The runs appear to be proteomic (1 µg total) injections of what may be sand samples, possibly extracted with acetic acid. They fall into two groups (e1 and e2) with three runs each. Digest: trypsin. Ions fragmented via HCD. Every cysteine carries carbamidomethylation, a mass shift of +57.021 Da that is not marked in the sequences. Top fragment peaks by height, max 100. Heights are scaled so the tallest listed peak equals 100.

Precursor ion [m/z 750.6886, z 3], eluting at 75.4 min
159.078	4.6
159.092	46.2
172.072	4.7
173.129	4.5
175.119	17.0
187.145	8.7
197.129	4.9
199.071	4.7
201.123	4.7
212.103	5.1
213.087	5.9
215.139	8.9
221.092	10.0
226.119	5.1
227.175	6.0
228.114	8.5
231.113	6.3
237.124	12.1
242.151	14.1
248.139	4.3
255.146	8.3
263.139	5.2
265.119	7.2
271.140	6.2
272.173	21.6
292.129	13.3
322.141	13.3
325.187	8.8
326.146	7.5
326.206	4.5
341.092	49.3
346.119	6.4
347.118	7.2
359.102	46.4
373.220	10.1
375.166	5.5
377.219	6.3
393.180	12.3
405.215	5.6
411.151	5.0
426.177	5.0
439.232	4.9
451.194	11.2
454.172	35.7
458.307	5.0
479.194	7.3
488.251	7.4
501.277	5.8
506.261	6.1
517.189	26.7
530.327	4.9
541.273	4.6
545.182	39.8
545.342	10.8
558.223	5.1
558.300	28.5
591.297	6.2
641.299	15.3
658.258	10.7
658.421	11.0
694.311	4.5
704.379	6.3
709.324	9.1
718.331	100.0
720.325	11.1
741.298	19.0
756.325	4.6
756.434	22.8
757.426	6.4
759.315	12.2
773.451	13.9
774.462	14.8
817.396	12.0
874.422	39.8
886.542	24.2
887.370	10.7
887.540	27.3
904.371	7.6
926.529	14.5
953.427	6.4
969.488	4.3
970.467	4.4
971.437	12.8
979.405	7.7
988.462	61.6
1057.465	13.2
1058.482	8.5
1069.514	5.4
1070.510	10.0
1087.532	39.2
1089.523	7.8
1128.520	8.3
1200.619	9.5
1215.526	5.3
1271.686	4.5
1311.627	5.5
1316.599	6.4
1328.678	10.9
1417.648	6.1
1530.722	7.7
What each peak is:
175.119,y1 +R
272.173,y2 +P
373.220,y3 +T
501.277,y4 +Q
558.300,y5 +G
718.331,y6 +C
817.396,y7 +V
874.422,y8 +G
988.462,y9 +N
1087.532,y10 +V
1200.619,y11 +I
1328.678,y13 +GA
199.071,b2 +[Gln->pyro-Glu]-QS
359.102,b3 +C
545.182,b4 +W
759.315,b6 +LT
979.405,b8 +YG
255.146,y2-NH3
541.273,y5-NH3
271.140,y5-NH3^2+
971.437,y9-NH3
1069.514,y10-H2O
1070.510,y10-NH3
341.092,b3-H2O
741.298,b6-H2O
904.371,b7-H2O
517.189,a4
172.072,int(NG)
187.145,int(LT-CO)
197.129,int(LT-H2O)
215.139,int(LT)
221.092,int(YG)
237.124,int(TY-CO)
242.151,int(GAI)
265.119,int(TY)
292.129,int(YGA)
322.141,int(TYG)
346.119,int(CGQ)
347.118,int(CW)
393.180,int(TYGA)
405.215,int(YGAI)
159.092,immonium W
Leading candidate: [Gln->pyro-Glu]-QSCWLTYGAIVNGVCGQTPR - firm, 99%
Modifications: cyclisation to pyroglutamate on the N-terminus | Molecular formula: C97H148N28O30S2 | Explained intensity: 61% | Bond coverage: 17 of 19 | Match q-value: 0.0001 | Order not fixed by the main ion series: Q1-S2, L5-T6
Probable second peptide in the scan: QFGYLILTTSAGIMDHEEAR, 3+, precursor 751.37. Ions: y5 641.299, y6 756.325, y7 887.370, y12 1316.599, y13 1417.648, y14 1530.722